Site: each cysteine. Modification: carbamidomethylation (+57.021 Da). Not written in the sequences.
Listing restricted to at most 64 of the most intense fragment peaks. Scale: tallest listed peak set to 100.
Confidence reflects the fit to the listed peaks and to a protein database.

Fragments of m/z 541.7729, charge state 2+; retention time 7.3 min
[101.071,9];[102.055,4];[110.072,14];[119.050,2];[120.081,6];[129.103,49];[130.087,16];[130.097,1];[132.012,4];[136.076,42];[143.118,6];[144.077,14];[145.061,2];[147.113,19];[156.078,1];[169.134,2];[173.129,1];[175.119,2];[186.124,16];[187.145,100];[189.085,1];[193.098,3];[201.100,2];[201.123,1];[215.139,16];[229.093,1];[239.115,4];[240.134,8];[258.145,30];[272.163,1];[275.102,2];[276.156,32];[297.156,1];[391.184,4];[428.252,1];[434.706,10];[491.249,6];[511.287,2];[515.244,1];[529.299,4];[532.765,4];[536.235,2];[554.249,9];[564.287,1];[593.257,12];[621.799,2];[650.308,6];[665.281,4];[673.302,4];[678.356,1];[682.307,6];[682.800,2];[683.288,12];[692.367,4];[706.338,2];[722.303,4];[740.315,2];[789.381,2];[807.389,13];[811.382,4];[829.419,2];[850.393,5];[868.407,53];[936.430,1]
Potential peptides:
1. TLGKEYDEK (confidence 0.99)
Calculated monoisotopic mass: 1081.5292 Da
Precursor mass error: +1.9 ppm
Matched intensity: 78%
Bonds covered: 8 of 8
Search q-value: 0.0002
Protein's organism: Plasmodium falciparum
Neutral mass: 1081.531 Da
Order not shown by the fragments: none
Fragment annotation: 102.06: imm E; 129.10: y1-H2O; 130.09: y1-NH3; 136.08: imm Y; 147.11: y1; 186.12: int(GK); 187.15: a2; 215.14: b2; 258.15: y2-H2O; 272.16: b3; 276.16: y2; 391.18: y3; 428.25: int(LGKE); 434.71: y7++; 491.25: y8++; 511.29: b5-H2O; 529.30: b5; 532.77: prec-H2O++; 536.24: y4-H2O; 554.25: y4; 665.28: y5-H2O; 683.29: y5; 692.37: b6; 789.38: b7-H2O; 807.39: b7; 811.38: y6; 850.39: y7-H2O; 868.41: y7; 936.43: b8

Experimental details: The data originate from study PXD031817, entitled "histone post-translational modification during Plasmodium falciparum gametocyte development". The sample derives from Plasmodium falciparum 3D7. Saponin-released gametocytes lysed in Triton buffer; histones acid-extracted (0.25 M HCl), TCA-precipitated, separated by SDS-PAGE, three gel slices digested with trypsin, chymotrypsin or elastase; NanoAcquity nanoLC coupled to Q Exactive Plus Orbitrap MS/MS. Experimental condition: strain: 3D7; material: gametocytes; extract: acid-extracted histones, in-gel digest. enzyme=trypsin. The instrument used was Q Exactive Plus.